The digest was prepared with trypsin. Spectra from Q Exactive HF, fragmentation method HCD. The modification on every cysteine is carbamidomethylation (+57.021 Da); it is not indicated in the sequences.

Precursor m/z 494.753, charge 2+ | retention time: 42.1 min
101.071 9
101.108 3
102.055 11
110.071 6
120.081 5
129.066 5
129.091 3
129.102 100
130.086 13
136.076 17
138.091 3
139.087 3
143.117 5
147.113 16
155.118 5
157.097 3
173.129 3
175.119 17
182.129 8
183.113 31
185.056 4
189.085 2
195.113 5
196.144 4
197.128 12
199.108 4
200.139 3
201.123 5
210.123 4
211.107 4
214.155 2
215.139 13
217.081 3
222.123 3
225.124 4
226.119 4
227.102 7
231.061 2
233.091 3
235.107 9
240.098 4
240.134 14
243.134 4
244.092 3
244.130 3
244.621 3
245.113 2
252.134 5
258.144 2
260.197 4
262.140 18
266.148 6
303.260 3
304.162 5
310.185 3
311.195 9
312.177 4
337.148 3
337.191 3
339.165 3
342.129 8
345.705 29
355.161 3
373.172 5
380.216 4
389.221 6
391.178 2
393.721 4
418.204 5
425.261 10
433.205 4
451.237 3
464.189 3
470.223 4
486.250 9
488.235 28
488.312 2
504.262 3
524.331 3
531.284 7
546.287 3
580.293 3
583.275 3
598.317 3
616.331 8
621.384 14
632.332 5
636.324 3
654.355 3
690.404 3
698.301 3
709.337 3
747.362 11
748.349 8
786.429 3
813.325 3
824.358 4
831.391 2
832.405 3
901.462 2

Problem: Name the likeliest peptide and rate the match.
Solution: ELNQLEDK
Match probability: 99%
Other contenders: none

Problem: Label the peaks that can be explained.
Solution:
101.07  Q immonium
101.11  K immonium
102.06  a1
129.10  y1-H2O
130.09  y1-NH3
147.11  y1
215.14  a2
225.12  b2-H2O
243.13  b2
244.13  y2-H2O
245.11  y2-NH3
262.14  y2
339.17  b3-H2O
373.17  y3-H2O
391.18  y3
486.25  y4-H2O
504.26  y4
598.32  b5
632.33  y5